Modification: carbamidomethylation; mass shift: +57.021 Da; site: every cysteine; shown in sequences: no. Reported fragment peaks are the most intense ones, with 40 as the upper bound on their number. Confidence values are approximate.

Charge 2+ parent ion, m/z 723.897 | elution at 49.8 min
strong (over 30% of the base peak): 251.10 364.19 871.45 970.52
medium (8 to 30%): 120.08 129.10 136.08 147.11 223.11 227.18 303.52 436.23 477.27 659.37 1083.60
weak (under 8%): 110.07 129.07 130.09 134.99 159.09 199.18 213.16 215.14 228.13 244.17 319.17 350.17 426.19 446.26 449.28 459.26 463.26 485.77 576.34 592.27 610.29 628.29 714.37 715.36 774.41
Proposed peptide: SYLIVPDGGVTTPK - 0.99
PTMs: none | Elemental formula: C66H107N15O21 | Explained intensity: 80% | Bond coverage: 8 of 13 | Observed mass: 1445.779 Da
Marked peaks: 871.45 = y9, 364.19 = b3, 251.10 = b2, 970.52 = y10, 477.27 = b4, 223.11 = a2, 129.10 = y1-H2O, 1083.60 = y11, 227.18 = internal LI, 659.37 = y7, 136.08 = Y immonium, 436.23 = y9^2+, 147.11 = y1, 199.18 = internal LI-CO, 449.28 = a4, 244.17 = y2, 485.77 = y10^2+, 576.34 = b5, 130.09 = y1-NH3, 213.16 = internal IV, 446.26 = y4, 459.26 = b4-H2O

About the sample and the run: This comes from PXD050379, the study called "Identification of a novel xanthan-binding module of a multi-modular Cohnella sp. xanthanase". This sample is of Cohnella sp. origin. Recorded for this sample: strain: 56 VKM B-36720; genome: JAZDQE000000000; material: culture supernatant (secretome); extract: in-gel tryptic digest. Protein digestion was performed with trypsin. Mass spectrometer: Q Exactive HF. Fragmentation method: HCD.